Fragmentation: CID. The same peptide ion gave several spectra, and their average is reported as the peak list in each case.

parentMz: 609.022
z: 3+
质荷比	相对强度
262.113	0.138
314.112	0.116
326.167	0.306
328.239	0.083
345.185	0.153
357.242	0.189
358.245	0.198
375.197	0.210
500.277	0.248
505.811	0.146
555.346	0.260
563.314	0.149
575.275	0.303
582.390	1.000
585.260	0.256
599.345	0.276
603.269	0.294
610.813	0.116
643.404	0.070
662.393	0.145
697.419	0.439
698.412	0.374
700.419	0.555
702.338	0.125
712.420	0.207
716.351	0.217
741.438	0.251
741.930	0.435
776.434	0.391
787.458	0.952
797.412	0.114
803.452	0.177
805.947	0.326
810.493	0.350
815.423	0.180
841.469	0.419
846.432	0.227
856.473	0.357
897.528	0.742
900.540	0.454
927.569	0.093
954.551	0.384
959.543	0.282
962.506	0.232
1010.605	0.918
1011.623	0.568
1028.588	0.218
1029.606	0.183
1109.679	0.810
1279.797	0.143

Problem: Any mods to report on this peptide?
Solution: No, there is none to report.

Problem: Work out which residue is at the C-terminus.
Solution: K, lysine.

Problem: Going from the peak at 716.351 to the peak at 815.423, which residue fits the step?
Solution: It works out to 99.072, which fits valine (V) (residue mass 99.068).

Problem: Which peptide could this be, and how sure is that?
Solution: ITEMAGIVLSLDPKPIK [99%]

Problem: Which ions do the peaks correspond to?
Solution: 326.167 [b3-H2O], 357.242 [y3], 505.811 [y9++], 555.346 [y10++], 575.275 [a6], 582.390 [y5], 585.260 [b6-H2O], 603.269 [b6], 697.419 [y6], 698.412 [y6 isotope], 716.351 [b7], 741.438 [y14++], 741.930 [y14++ isotope], 797.412 [b8-H2O], 805.947 [y15++], 810.493 [y7], 815.423 [b8], 856.473 [y16++], 897.528 [y8], 1010.605 [y9], 1011.623 [y9 isotope], 1109.679 [y10], 1279.797 [y12]